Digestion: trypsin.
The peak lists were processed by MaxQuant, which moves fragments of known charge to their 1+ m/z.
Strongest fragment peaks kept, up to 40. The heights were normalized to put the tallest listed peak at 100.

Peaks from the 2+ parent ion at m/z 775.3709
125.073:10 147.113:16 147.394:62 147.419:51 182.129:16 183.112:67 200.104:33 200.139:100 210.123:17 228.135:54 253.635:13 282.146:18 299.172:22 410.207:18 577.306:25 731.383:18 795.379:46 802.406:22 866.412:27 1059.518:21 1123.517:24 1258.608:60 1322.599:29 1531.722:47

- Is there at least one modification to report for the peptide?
  Yes. The peptide carries the following: oxidation on M9.

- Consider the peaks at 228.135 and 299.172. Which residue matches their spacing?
  The residue matching the gap of 71.037 is alanine (A), residue mass 71.037.

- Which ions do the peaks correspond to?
  147.113 [y1], 200.104 [int(AQ)], 200.139 [a2], 210.123 [b2-18], 228.135 [b2], 282.146 [b3-17], 299.172 [b3], 410.207 [b4-17], 577.306 [y5], 731.383 [y7-64], 795.379 [y7], 866.412 [y8], 1059.518 [y10-64], 1123.517 [y10], 1258.608 [y12-64], 1322.599 [y12]

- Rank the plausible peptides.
  QVAQEQAAM(ox)EGLMK - good, 95%

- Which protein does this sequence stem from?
  Formin-binding protein 1-like isoform X1 (LOC118262538, A0A9R0DU01, Spodoptera frugiperda), residues 373 to 386 (shared; other genes: 2).

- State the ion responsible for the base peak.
  The signal at m/z 200.139 corresponds to a2, namely the first 2 residues (QV), charge 1+, minus CO.

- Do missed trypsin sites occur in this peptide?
  No, none.

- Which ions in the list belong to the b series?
  b2 and b3.